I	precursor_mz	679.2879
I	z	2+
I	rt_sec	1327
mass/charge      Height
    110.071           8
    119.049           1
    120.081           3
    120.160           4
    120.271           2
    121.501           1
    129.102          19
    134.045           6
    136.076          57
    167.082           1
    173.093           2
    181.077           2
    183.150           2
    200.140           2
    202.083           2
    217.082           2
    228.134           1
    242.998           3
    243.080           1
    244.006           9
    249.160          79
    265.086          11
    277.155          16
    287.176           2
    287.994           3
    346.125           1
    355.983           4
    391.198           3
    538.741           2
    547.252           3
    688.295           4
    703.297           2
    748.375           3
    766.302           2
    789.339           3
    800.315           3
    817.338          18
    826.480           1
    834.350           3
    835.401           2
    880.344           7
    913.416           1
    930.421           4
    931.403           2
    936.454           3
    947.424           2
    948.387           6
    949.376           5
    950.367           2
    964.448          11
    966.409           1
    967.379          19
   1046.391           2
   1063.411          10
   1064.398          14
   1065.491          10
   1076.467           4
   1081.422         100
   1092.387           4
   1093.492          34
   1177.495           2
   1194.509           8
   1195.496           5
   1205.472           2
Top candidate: YINSNRSEEMD
Probability: 99%
Other candidates: nothing close
Chemical formula: C54H84N16O23S; Share of listed intensity explained: 76%; Backbone bonds with an ion: 10 of 10; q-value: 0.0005; Source protein: Mitogen-activated protein kinase kinase kinase 20 (MAP3K20, Q9NYL2); Protein positions: 93-103; Organism: Homo sapiens
Ion assignments:
m/z 1081.422: y(9)+
m/z 249.160: a(2)+
m/z 136.076: Y immonium
m/z 1093.492: b(9)+
m/z 967.379: y(8)+
m/z 277.155: b(2)+
m/z 1064.398: y(9)-NH3+
m/z 265.086: y(2)+
m/z 964.448: b(8)+
m/z 1065.491: a(9)+
m/z 1063.411: y(9)-H2O+
m/z 1194.509: y(10)+
m/z 880.344: y(7)+
m/z 134.045: y(1)+
m/z 949.376: y(8)-H2O+
m/z 1076.467: b(9)-NH3+
m/z 936.454: a(8)+
m/z 391.198: b(3)+
m/z 748.375: b(6)+
m/z 547.252: b(9)++
m/z 766.302: y(6)+
m/z 835.401: b(7)+
m/z 947.424: b(8)-NH3+
m/z 217.082: int. SE
m/z 200.140: int. IN-CO
m/z 202.083: int. NS
m/z 538.741: b(9)-NH3++
m/z 228.134: int. IN
m/z 346.125: int. SEE

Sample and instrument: Species listed for the study: Escherichia coli and Homo sapiens. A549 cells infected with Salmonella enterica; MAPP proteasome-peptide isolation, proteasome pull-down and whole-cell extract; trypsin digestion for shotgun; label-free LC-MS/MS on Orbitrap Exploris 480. Sample details: strain: A549; material: cells. Sample preparation did not include digestion with a protease. The mass spectrometer used was Orbitrap Exploris 480, with HCD as the fragmentation method.